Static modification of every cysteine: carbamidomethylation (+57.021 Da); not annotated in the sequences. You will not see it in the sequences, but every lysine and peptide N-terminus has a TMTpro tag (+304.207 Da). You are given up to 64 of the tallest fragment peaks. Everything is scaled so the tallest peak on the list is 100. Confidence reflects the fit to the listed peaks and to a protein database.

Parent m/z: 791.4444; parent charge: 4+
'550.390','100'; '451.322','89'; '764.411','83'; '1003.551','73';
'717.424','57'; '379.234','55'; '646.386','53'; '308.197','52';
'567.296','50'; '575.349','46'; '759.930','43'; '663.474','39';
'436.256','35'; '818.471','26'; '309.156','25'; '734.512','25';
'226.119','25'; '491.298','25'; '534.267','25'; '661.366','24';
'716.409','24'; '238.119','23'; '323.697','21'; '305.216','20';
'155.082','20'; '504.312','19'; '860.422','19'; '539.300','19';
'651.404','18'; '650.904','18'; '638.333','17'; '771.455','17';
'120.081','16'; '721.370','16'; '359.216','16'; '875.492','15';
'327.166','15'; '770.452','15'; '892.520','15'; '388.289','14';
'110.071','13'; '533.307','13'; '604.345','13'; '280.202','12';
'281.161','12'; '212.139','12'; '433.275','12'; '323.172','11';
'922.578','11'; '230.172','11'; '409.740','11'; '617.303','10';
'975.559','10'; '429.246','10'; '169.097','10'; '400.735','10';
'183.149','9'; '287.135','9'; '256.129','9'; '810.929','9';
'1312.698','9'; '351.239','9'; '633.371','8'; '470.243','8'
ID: unassigned
Precursor neutral mass: 3161.748 Da

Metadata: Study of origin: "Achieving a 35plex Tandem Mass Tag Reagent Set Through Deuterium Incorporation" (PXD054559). In terms of species, the sample is from Homo sapiens. Sample details: material: cells. Digested with trypsin. Ion dissociation was performed by HCD.